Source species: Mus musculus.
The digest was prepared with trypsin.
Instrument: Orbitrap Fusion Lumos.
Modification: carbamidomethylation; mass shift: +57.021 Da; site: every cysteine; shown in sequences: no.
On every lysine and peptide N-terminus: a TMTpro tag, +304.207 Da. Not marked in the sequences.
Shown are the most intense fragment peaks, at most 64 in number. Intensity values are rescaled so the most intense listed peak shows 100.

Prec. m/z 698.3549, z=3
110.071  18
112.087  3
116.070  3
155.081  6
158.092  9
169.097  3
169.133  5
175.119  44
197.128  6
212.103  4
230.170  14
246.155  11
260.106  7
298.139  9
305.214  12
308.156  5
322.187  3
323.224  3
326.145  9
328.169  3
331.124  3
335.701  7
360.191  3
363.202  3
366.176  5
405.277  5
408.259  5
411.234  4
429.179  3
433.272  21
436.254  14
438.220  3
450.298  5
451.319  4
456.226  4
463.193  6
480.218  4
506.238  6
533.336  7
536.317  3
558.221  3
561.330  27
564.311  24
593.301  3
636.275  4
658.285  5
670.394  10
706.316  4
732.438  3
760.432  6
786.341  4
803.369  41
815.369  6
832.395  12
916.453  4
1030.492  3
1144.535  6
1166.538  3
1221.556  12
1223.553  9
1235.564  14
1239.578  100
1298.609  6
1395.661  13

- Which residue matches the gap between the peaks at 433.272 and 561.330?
  It works out to 128.058, which fits glutamine (Q) (residue mass 128.059).

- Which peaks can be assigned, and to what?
  Imm-H	110.07
Imm-R-NH3	112.09
y1-NH3	158.09
y1	175.12
int(GPG)	212.10
y2	246.16
int(PAE)	298.14
intact tag	305.21
int(PGGN)	326.15
int(PGPGG)	366.18
a1	405.28
int(PAEM)	429.18
b1	433.27
int(PGPGGN)	480.22
y4	506.24
a2	533.34
int(PAEME)	558.22
b2	561.33
a3	670.39
y6	706.32
y7-NH3	786.34
y7	803.37
y8	916.45
y9	1030.49
y11	1144.54
y13	1298.61
y14	1395.66

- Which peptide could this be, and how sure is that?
  QQHPGPGGNIPAEMEAR, probability 99%

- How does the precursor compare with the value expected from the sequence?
  Since the calculated m/z is 698.3554, the error works out to -0.8 ppm.